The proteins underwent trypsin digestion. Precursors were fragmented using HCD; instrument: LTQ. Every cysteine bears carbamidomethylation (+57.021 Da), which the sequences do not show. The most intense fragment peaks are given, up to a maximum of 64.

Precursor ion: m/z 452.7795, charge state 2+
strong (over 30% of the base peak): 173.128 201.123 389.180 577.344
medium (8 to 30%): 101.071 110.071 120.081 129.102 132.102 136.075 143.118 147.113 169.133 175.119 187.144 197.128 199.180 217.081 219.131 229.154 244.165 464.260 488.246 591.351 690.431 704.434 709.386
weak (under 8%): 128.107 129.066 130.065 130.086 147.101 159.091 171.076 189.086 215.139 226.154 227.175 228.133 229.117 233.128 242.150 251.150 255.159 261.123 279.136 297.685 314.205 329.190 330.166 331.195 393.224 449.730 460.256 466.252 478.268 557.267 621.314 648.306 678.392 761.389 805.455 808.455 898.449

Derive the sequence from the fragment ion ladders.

From precursor m/z 452.7795 and charge 2+, the neutral mass comes to 903.544 Da.

y ladder, read from the C-terminal end, beginning with water plus a proton (19.018):
y1 147.113: +128.095 = K
y2 244.165: +97.052 = P
y3 331.195: +87.030 = S
y4 478.268: +147.073 = F
y5 591.351: +113.083 = L/I
y6 704.434: +113.083 = L/I
Interval from the last y ion to the full peptide (MH+): 200.12 = a gap that could be L/I + S, or T + V

The b series goes from the N-terminus, and its starting value is a proton (1.007):
b2 201.123: +200.116 = a gap that could be L/I + S, or T + V
b3 314.205: +113.082 = L/I

Putting the steps together: [200.116]LLFSPK. This is not a full sequence. Each L may be isoleucine.

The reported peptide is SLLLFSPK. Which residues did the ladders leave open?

200.116 Da is SL, whose residues add up to 200.116.
The peptide's calculated mass is 903.543 Da.

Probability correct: 0.95
Identified fragments:
| m/z | ion |
|---|---|
| 120.081 | imm. F |
| 129.102 | y1-H2O |
| 130.086 | y1-NH3 |
| 147.113 | y1 |
| 173.128 | a2 |
| 201.123 | b2 |
| 226.154 | y2-H2O |
| 244.165 | y2 |
| 314.205 | b3 |
| 331.195 | y3 |
| 460.256 | y4-H2O |
| 478.268 | y4 |
| 591.351 | y5 |
| 704.434 | y6 |